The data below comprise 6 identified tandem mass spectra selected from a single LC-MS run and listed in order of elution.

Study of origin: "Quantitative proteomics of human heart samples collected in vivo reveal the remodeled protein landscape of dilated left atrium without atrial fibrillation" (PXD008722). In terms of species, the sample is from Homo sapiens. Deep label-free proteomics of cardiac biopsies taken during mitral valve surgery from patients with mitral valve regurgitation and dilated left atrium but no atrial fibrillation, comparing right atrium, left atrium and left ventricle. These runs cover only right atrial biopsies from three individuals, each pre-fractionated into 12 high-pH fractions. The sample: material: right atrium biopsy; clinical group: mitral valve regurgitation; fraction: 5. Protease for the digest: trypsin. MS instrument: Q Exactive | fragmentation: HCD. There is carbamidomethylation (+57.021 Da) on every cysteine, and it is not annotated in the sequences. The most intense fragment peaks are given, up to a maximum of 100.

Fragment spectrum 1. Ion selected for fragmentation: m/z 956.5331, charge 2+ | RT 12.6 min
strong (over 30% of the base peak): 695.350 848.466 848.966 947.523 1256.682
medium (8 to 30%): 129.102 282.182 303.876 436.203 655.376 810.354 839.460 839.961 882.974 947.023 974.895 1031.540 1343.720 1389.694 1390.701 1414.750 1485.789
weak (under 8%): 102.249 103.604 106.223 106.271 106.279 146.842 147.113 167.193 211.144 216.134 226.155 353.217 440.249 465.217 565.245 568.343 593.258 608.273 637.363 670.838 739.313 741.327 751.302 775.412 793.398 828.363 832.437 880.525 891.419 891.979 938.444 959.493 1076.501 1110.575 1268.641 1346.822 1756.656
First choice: SKPLAASPKPAGLKESSDK as its M+1 isotope [confident]
Calculated monoisotopic mass: 1910.0473 Da; Intensity explained: 67%; Observed mass: 1911.052 Da (M+1 peak); Order taken from the database: S1-K2, P3-L4, P8-K9, P10-K14, S16-D18
Interpreted peaks: y17++ iso1 at 848.966, y17++ at 848.466, y12+ at 1256.682, parent-NH3++ at 947.523, y10+ at 1031.540, y1-H2O+ at 129.102, y13+ at 1343.720, y14+ at 1414.750, b18++ at 882.974, parent-H2O++ at 947.023, y17-NH3++ at 839.961, b7+ at 655.376, y4+ at 436.203, y15+ at 1485.789, y17-H2O++ at 839.460, internal-PLA at 282.182, b2+ at 216.134, internal-PLAA at 353.217, b6+ at 568.343, b9+ at 880.525, internal-PLAAS at 440.249, y5+ at 565.245, internal-KP at 226.155, b14+ at 1346.822, internal-PL at 211.144, b7-H2O+ at 637.363, y1+ at 147.113

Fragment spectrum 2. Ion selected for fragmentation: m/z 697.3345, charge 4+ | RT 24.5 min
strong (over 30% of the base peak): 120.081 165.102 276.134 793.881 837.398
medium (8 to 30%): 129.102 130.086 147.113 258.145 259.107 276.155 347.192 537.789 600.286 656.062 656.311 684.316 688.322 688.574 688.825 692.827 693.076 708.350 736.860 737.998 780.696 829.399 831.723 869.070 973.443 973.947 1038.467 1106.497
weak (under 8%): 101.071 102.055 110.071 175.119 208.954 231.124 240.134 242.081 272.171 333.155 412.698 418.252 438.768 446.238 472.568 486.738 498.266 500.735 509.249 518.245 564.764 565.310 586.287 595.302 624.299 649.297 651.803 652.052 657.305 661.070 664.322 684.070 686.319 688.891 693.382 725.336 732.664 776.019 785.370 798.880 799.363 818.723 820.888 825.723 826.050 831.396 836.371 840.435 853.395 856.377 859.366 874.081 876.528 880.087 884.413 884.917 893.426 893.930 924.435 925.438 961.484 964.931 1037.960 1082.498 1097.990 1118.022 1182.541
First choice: FQGIKHECQANGPEDLNRACIAEK as its M+1 isotope [confident]
Calculated monoisotopic mass: 2784.3072 Da; Intensity explained: 67%; Observed mass: 2785.309 Da (M+1 peak); Order taken from the database: P13-E14, N17-C20
Interpreted peaks: imm(F) at 120.081, b22+++ at 837.398, y14++ at 793.881, b2+ at 276.134, y1-H2O+ at 129.102, y13++ at 736.860, y15++ at 829.399, y1+ at 147.113, y9++ at 537.789, y19+++ at 737.998, y20+++ at 780.696, y12++ at 708.350, b2-NH3+ at 259.107, y19++ at 1106.497, y18++ iso1 at 1038.467, y1-NH3+ at 130.086, parent-NH3++++ iso1 at 693.076, y2+ at 276.155, y2-H2O+ at 258.145, y3+ at 347.192, parent-NH3++++ at 692.827, y17++ iso1 at 973.947, b10++ at 600.286, y17++ at 973.443, b20+++ at 776.019, y16-NH3++ at 884.917, y10++ at 595.302, b3+ at 333.155, b6-H2O+ at 693.382, b10-NH3+ at 1182.541, b9++ at 564.764, b8++ at 500.735, y23+++ at 880.087, b11++ at 657.305, imm(E) at 102.055, y14-NH3++ at 785.370, y18++ at 1037.960, imm(H) at 110.071, y16++ iso1 at 893.930, y17-NH3++ at 964.931, y16++ at 893.426, y8+ at 961.484, y19-NH3++ at 1097.990, b7+ at 840.435, b4+ at 446.238, b15++ at 856.377, imm(Q) at 101.071, b13-H2O++ at 725.336, y17+++ at 649.297, y12+++ at 472.568, y15-NH3++ at 820.888

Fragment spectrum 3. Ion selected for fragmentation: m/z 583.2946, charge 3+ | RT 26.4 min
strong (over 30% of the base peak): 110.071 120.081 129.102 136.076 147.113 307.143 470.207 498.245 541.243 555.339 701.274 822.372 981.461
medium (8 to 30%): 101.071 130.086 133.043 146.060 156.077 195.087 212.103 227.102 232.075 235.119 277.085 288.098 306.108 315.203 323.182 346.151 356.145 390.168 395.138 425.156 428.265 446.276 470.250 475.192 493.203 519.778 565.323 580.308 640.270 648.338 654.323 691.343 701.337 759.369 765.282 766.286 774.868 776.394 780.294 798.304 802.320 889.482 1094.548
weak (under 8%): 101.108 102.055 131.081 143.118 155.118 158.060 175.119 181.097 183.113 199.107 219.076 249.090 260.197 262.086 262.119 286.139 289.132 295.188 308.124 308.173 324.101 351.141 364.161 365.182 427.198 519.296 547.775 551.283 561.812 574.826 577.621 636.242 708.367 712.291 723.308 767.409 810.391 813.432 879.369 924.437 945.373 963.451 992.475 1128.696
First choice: KAFSGYLGTDQSKW(diox)K [probable]
Calculated monoisotopic mass: 1746.8577 Da; Intensity explained: 30%; Observed mass: 1746.862 Da; Order taken from the database: S4-Y6, T9-D10, S12-K13
Interpreted peaks: y1-H2O+ at 129.102, imm(F) at 120.081, y8+ at 981.461, imm(Y) at 136.076, y1+ at 147.113, b6+ at 654.323, y1-NH3+ at 130.086, y4+ at 580.308, y9+ at 1094.548, y13++ at 774.868, imm(Q) at 101.071, y12++ at 701.337, y5-NH3+ at 691.343, internal-SGY at 308.124, y8-H2O+ at 963.451, y5+ at 708.367, y7+ at 924.437, y9++ at 547.775, parent-NH3+++ at 577.621, y2+ at 365.182, b7+ at 767.409, y14++ at 810.391, b2-NH3+ at 183.113, a1+ at 101.108

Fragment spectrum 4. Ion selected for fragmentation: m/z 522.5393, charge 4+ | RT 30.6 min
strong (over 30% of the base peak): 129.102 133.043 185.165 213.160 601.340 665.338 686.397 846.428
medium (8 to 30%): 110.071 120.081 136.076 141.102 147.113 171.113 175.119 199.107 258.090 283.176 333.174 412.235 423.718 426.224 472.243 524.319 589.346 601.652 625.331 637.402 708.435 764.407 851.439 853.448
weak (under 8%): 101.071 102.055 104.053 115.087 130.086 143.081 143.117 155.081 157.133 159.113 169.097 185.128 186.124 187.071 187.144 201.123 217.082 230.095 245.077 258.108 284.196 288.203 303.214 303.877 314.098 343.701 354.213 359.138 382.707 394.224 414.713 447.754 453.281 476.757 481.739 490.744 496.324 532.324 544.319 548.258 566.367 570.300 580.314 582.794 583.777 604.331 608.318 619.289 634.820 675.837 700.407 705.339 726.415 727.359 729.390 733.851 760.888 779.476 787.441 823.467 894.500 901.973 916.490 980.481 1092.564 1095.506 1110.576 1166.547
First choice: IVAPGKGILAADESVGSM(ox)AKR as its M+1 isotope [confident]
Calculated monoisotopic mass: 2085.1252 Da; Intensity explained: 42%; Observed mass: 2086.128 Da (M+1 peak); Order taken from the database: I1-V2, G5-K6, G7-I8, S17-A19
Interpreted peaks: a2+ at 185.165, y6+ at 665.338, b2+ at 213.160, y6-CH4SO+ at 601.340, y18+++ at 601.652, y1+ at 175.119, y8+ at 851.439, y7+ at 764.407, y19+++ at 625.331, internal-PGK at 283.176, y6++ at 333.174, y17++ at 853.448, y8++ at 426.224, y12++ at 619.289, y10++ at 548.258, b6+ at 566.367, y5+ at 608.318, y15++ at 760.888, imm(E) at 102.055, y8-CH4SO+ at 787.441, b3+ at 284.196, y9+ at 980.481, y11++ at 583.777, internal-PGKGI at 453.281, y13++ at 675.837, y7++ at 382.707, y7-CH4SO+ at 700.407, y9++ at 490.744, y10+ at 1095.506, y11+ at 1166.547, y18++ at 901.973, internal-AAD at 258.108, y9-H2O++ at 481.739, imm(M) at 104.053, y5-CH4SO+ at 544.319, internal-APGK at 354.213, y2+ at 303.214, y8-CH4SO++ at 394.224

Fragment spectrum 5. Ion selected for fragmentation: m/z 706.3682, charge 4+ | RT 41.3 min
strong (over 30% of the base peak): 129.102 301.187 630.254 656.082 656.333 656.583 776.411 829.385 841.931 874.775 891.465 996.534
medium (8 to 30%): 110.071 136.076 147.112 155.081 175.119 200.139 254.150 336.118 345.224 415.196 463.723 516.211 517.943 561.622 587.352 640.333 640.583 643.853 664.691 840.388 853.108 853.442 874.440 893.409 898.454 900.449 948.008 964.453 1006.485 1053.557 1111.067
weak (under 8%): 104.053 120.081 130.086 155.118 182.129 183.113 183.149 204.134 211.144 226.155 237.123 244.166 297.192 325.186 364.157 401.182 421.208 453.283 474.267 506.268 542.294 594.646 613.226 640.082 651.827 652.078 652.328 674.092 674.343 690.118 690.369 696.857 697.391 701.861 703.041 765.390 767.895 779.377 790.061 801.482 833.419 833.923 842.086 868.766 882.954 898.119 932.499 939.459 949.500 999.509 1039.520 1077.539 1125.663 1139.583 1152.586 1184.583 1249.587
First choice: KAPGVM(ox)DNPLVMHQLRCNGVLEGIR as its M+2 isotope [confident]
Calculated monoisotopic mass: 2819.4357 Da; Intensity explained: 65%; Observed mass: 2821.444 Da (M+2 peak); Order taken from the database: G4-V5, H13-Q14, L15-V20, G23-I24
Interpreted peaks: y15++ at 891.465, y14++ at 841.931, y23++++ iso1 at 656.333, y23++++ iso2 at 656.583, y13++ at 776.411, y23+++ iso1 at 874.775, y17++ at 996.534, y23++++ at 656.082, b8+ at 829.385, internal-PGVM(ox)DN at 630.254, y23+++ at 874.440, imm(H) at 110.071, y3+ at 345.224, y17+++ at 664.691, y1+ at 175.119, internal-PG at 155.081, y16++ at 948.008, y11++ at 643.853, y13+++ at 517.943, y5+ at 587.352, b8++ at 415.196, y18++ at 1053.557, b2+ at 200.139, y24+++ iso1 at 898.454, b9++ at 463.723, internal-PGV at 254.150, internal-PGVM(ox)D at 516.211, y14+++ at 561.622, y19++ at 1111.067, internal-PL-CO at 183.149, y9-H2O+ at 999.509, internal-PGVM(ox) at 401.182, y20+++ at 790.061, y15-NH3++ at 882.954, y20-CH4SO++ at 1152.586, y13-NH3++ at 767.895, y4+ at 474.267, b10+ at 1039.520, internal-NPL at 325.186, imm(M) at 104.053, y14-NH3++ iso1 at 833.923, b5+ at 453.283, y22+++ at 842.086, y15+++ at 594.646, b2-H2O+ at 182.129, internal-PL at 211.144, b8-CH4SO+ at 765.390, y24+++ at 898.119, b3+ at 297.192, y20++ at 1184.583, b2-NH3+ at 183.113, y14-NH3++ at 833.419

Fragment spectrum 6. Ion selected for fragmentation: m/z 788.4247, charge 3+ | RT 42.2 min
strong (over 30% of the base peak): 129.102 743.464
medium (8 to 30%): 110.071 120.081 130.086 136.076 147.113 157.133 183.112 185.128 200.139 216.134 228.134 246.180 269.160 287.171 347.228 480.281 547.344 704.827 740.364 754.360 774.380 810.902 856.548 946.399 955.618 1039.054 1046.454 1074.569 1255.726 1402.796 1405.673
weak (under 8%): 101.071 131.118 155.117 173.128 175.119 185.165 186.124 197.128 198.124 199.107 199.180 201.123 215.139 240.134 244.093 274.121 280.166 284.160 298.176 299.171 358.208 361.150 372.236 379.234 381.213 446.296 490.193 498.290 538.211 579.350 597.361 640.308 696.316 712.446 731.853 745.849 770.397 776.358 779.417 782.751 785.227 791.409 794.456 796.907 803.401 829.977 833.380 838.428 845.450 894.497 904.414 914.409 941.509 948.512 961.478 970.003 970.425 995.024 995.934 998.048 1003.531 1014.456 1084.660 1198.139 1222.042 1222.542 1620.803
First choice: SKAAW(diox)EAGKFGNEVIPVTVTVK [probable]
Calculated monoisotopic mass: 2362.2533 Da; Intensity explained: 69%; Observed mass: 2362.252 Da; Order taken from the database: S1-K2, G11-N12, P16-V17
Interpreted peaks: y1-H2O+ at 129.102, y7+ at 743.464, b2+ at 216.134, y8+ at 856.548, y20++ at 1074.569, y1+ at 147.113, b15++ at 810.902, imm(F) at 120.081, y9+ at 955.618, y3+ at 347.228, b14++ at 754.360, b13++ at 704.827, b3+ at 287.171, y12+ at 1255.726, y19++ at 1039.054, y5+ at 547.344, internal-VT-H2O at 183.112, y1-NH3+ at 130.086, y2+ at 246.180, internal-KA at 200.139, y13+ at 1402.796, b3-H2O+ at 269.160, internal-PVT-H2O at 280.166, internal-PVTVT at 498.290, b9+ at 961.478, internal-PVT at 298.176, parent-NH3+++ at 782.751, b13-NH3++ at 696.316, b4+ at 358.208, b2-H2O+ at 198.124, y15++ at 794.456, y7++ at 372.236, b15+ at 1620.803, b7+ at 776.358, internal-VT at 201.123, b2-NH3+ at 199.107, internal-PV at 197.128, y4+ at 446.296, internal-GK at 186.124, y18++ at 1003.531, internal-AAW(diox)E at 490.193, y10+ at 1084.660, y16++ at 829.977, b12++ at 640.308, y4-NH3++ at 215.139, internal-VT-CO at 173.128, b14-NH3++ at 745.849, b8+ at 833.380, y17++ at 894.497, y18-NH3++ at 995.024, internal-PVTVTV at 597.361, internal-NE at 244.093, internal-AAW(diox) at 361.150